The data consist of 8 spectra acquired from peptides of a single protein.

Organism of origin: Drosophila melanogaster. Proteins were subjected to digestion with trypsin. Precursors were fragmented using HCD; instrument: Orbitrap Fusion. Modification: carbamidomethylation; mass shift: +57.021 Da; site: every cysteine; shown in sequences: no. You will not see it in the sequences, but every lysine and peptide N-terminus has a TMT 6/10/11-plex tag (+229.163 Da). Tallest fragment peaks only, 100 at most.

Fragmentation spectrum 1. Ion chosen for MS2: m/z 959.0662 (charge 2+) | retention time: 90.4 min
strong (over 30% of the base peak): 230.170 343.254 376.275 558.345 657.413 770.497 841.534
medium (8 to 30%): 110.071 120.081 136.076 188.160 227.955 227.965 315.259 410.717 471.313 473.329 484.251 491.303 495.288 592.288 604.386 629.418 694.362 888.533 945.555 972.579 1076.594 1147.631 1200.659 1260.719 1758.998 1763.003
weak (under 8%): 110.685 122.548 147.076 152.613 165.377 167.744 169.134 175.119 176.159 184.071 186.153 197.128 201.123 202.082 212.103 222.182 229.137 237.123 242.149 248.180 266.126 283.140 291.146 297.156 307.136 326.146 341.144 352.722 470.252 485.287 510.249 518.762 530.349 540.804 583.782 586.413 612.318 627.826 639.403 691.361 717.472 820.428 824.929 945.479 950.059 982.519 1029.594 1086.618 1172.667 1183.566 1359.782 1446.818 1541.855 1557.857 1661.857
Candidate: IQSVLAMGGNLIDK
Conf.: 0.99
Fragment matches:
230.170 → intact tag
315.259 → a1
343.254 → b1
376.275 → y1
471.313 → b2
491.303 → y2
530.349 → a3
558.345 → b3
604.386 → y3
629.418 → a4
639.403 → b4-H2O
657.413 → b4
717.472 → y4
770.497 → b5
841.534 → b6
888.533 → y6
945.555 → y7
950.059 → precursor-H2O(2+)
972.579 → b7
1029.594 → b8
1076.594 → y8
1086.618 → b9
1147.631 → y9
1172.667 → a10
1200.659 → b10
1260.719 → y10
1359.782 → y11
1446.818 → y12
1541.855 → b13
1557.857 → y13-NH3

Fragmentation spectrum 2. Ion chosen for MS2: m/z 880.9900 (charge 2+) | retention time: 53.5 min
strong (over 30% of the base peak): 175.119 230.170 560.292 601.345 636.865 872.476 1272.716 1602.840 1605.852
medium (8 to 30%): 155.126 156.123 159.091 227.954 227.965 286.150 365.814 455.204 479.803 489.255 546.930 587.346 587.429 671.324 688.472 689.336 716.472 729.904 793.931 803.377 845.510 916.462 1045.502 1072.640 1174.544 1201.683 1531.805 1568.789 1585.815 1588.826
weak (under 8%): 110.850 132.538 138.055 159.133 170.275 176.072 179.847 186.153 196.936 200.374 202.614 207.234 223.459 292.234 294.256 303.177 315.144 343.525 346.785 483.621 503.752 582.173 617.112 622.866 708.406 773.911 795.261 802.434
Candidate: KEELNEAWQR
Conf.: 0.99
Fragment matches:
159.091 → immonium W
175.119 → y1
230.170 → intact tag
286.150 → y2-NH3
303.177 → y2
315.144 → int WQ
489.255 → y3
560.292 → y4
587.429 → b1
601.345 → b6(2+)
636.865 → b7(2+)
671.324 → y5-H2O
688.472 → a2
689.336 → y5
716.472 → b2
729.904 → b8(2+)
793.931 → b9(2+)
803.377 → y6
845.510 → b3
872.476 → precursor-NH3(2+)
916.462 → y7
1045.502 → y8
1072.640 → b5
1174.544 → y9
1201.683 → b6
1272.716 → b7

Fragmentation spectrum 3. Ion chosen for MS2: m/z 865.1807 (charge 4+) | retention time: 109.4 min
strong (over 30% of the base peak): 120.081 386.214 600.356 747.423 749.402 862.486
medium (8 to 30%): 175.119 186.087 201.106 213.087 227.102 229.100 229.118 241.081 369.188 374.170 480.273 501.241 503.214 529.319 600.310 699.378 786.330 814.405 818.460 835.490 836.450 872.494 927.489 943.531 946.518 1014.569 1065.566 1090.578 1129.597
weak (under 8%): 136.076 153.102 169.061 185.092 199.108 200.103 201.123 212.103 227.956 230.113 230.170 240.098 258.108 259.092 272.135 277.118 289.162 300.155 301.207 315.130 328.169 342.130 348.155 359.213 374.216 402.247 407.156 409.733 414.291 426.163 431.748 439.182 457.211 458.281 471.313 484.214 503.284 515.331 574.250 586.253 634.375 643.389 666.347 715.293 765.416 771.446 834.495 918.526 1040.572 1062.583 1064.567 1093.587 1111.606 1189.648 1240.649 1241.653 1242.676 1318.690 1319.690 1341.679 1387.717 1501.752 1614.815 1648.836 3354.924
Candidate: ALGYDLPMVEEGQPDPEFEAILDVVDPNR
Conf.: 0.99
Fragment matches:
120.081 → immonium F
136.076 → immonium Y
175.119 → y1
185.092 → int PD-CO
186.087 → int GQ
199.108 → int PE-CO
201.106 → int PM-CO
201.123 → int DL-CO
212.103 → int PN
213.087 → int PD
227.102 → int PE
229.100 → int PM
229.118 → int DL
230.170 → intact tag
241.081 → int EE-H2O
259.092 → int EE
272.135 → y2-NH3
277.118 → int EF
289.162 → y2
301.207 → b1
315.130 → int EGQ
328.169 → int PMV
342.130 → int DPE
348.155 → int FEA
369.188 → y3-NH3
374.170 → int PEF
386.214 → y3
414.291 → b2
439.182 → int PDPE
457.211 → int DLPM
471.313 → b3
484.214 → y4-NH3
501.241 → y4
503.214 → int PEFE
574.250 → int PEFEA
586.253 → int PMVEE
600.310 → y5
634.375 → b4
699.378 → y6
715.293 → int PDPEFE
749.402 → b5
814.405 → y7
834.495 → a6
862.486 → b6
927.489 → y8
1040.572 → y9
1062.583 → a8
1090.578 → b8
1111.606 → y10
1189.648 → b9
1240.649 → y11
1241.653 → y11+i
1318.690 → b10
1319.690 → b10+i
1387.717 → y12
1614.815 → b13-H2O

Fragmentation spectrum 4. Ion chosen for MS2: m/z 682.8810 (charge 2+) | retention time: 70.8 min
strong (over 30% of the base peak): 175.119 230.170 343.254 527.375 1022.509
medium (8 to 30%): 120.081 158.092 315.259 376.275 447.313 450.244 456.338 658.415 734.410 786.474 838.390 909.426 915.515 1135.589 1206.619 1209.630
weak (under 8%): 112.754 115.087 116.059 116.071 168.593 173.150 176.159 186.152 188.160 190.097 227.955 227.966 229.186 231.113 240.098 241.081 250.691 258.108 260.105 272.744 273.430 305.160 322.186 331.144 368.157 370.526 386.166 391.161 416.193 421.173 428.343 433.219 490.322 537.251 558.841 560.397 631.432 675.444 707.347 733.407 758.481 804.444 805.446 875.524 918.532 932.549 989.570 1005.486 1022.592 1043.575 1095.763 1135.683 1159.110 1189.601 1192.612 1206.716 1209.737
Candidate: LLAMQEQFR
Conf.: 0.99
Fragment matches:
120.081 → immonium F
158.092 → y1-NH3
175.119 → y1
230.170 → intact tag
240.098 → int QE-H2O
258.108 → int QE
260.105 → int MQ
305.160 → y2-NH3
315.259 → a1
322.186 → y2
331.144 → int AMQ
343.254 → b1
368.157 → int QEQ-H2O
386.166 → int QEQ
428.343 → a2
433.219 → y3-NH3
450.244 → y3
456.338 → b2
527.375 → b3
658.415 → b4
707.347 → y5
758.481 → a5
786.474 → b5
838.390 → y6
909.426 → y7
915.515 → b6
1005.486 → y8-NH3
1022.509 → y8
1043.575 → b7

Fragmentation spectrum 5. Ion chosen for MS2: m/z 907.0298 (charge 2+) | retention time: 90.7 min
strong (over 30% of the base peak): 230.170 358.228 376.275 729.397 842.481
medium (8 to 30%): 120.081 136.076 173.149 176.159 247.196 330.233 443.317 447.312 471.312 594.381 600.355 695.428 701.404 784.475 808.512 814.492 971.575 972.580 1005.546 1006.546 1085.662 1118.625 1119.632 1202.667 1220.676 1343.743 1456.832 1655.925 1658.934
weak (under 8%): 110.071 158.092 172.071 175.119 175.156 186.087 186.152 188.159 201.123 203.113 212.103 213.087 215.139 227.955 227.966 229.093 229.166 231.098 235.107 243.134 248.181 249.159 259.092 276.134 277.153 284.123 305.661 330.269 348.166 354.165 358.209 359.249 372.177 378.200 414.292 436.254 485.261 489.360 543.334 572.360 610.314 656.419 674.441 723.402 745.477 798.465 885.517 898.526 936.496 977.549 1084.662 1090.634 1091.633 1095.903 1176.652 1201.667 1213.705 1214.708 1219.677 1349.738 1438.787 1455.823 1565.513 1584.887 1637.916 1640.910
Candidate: QIEELYLTFAK
Conf.: 0.99
Fragment matches:
120.081 → immonium F
136.076 → immonium Y
215.139 → int LT
230.170 → intact tag
231.098 → int EE-CO
243.134 → int IE
249.159 → int LY-CO
259.092 → int EE
277.153 → int LY
330.233 → a1
354.165 → int IEE-H2O
358.228 → b1
359.249 → y1-NH3
372.177 → int IEE
376.275 → y1
378.200 → int YLT
443.317 → a2
447.312 → y2
471.312 → b2
485.261 → int IEEL
572.360 → a3
594.381 → y3
600.355 → b3
695.428 → y4
701.404 → a4
729.397 → b4
808.512 → y5
814.492 → a5
842.481 → b5
971.575 → y6
977.549 → a6
1005.546 → b6
1006.546 → b6+i
1084.662 → y7
1090.634 → a7
1118.625 → b7
1201.667 → b8-H2O
1202.667 → b8-H2O+i
1213.705 → y8
1219.677 → b8
1455.823 → y10

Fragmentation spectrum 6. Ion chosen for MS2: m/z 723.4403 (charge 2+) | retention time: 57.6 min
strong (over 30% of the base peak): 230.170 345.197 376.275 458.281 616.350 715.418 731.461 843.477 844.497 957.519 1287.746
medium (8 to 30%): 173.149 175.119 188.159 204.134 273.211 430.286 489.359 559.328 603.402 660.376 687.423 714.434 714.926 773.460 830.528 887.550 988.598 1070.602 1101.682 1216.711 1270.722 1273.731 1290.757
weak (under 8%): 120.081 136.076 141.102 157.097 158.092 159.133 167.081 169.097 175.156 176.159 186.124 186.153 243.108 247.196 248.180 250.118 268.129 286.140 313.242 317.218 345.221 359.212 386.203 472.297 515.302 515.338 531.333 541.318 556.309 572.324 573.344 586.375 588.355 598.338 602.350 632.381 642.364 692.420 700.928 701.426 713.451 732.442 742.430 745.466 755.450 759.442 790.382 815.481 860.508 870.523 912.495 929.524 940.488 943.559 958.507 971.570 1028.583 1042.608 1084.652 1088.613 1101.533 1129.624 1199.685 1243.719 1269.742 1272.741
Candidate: DLTGVQNLK
Conf.: 0.99
Fragment matches:
157.097 → int GV
230.170 → intact tag
243.108 → int QN
345.197 → b1
376.275 → y1
386.203 → int TGVQ
430.286 → a2
458.281 → b2
489.359 → y2
531.333 → a3
541.318 → b3-H2O
559.328 → b3
586.375 → y3-NH3
588.355 → a4
598.338 → b4-H2O
603.402 → y3
616.350 → b4
687.423 → a5
713.451 → y4-H2O
714.434 → precursor-H2O(2+)
714.926 → precursor-NH3(2+)
715.418 → b5
731.461 → y4
815.481 → a6
830.528 → y5
843.477 → b6
870.523 → y6-NH3
887.550 → y6
929.524 → a7
940.488 → b7-NH3
957.519 → b7
971.570 → y7-NH3
988.598 → y7
1042.608 → a8
1070.602 → b8
1084.652 → y8-NH3
1101.682 → y8

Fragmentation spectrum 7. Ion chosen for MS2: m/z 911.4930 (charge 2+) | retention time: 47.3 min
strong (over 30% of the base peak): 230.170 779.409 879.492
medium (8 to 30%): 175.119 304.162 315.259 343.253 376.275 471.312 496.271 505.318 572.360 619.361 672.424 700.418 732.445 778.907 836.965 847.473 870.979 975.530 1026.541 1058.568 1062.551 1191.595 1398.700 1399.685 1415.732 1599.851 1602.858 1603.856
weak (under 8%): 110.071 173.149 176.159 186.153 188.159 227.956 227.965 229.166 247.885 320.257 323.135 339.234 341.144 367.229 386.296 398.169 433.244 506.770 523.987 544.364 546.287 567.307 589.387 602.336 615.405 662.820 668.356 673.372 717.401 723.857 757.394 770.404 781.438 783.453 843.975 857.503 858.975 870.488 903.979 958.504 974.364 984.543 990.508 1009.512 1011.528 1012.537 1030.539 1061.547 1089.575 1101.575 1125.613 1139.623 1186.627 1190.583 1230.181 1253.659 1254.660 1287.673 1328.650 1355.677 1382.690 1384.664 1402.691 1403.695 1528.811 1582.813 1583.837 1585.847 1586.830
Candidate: IQTQM(ox)QDLNEK
Conf.: 0.99
Fragment matches:
230.170 → intact tag
315.259 → a1
343.253 → b1
376.275 → y1
471.312 → b2
505.318 → y2
544.364 → a3
572.360 → b3
602.336 → y3-NH3
619.361 → y3
672.424 → a4
700.418 → b4
732.445 → y4
783.453 → b5-CH4SO
847.473 → y5
879.492 → precursor-CH4SO(2+)
1026.541 → b7-CH4SO
1058.568 → y7-CH4SO
1139.623 → b8-CH4SO
1186.627 → y8-CH4SO
1253.659 → b9-CH4SO
1254.660 → b9-CH4SO+i
1287.673 → y9-CH4SO
1415.732 → y10-CH4SO

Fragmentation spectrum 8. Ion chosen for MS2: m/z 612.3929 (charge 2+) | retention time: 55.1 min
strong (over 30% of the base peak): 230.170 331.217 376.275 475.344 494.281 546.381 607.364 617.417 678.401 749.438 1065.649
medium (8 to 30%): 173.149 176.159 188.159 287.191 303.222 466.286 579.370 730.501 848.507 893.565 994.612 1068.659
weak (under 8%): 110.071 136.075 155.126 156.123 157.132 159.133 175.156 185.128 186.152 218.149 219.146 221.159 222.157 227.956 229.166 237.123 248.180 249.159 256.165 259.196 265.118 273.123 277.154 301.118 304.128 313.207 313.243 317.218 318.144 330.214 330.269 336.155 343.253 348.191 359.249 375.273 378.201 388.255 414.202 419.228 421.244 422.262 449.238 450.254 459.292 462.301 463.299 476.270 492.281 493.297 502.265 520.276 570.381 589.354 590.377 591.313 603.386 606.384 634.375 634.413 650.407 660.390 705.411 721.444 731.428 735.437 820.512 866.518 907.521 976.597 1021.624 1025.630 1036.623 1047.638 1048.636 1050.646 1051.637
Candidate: TYIAAVK
Conf.: 0.99
Fragment matches:
136.075 → immonium Y
157.132 → int IA-CO
185.128 → int IA
230.170 → intact tag
249.159 → int YI-CO
256.165 → int IAA
277.154 → int YI
303.222 → a1
331.217 → b1
348.191 → int YIA
359.249 → y1-NH3
376.275 → y1
419.228 → int YIAA
466.286 → a2
475.344 → y2
476.270 → b2-H2O
494.281 → b2
546.381 → y3
579.370 → a3
589.354 → b3-H2O
603.386 → precursor-H2O(2+)
607.364 → b3
617.417 → y4
650.407 → a4
660.390 → b4-H2O
678.401 → b4
721.444 → a5
730.501 → y5
731.428 → b5-H2O
749.438 → b5
820.512 → a6
848.507 → b6
893.565 → y6

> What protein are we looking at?
Spectrin alpha chain (alpha-Spec, P13395).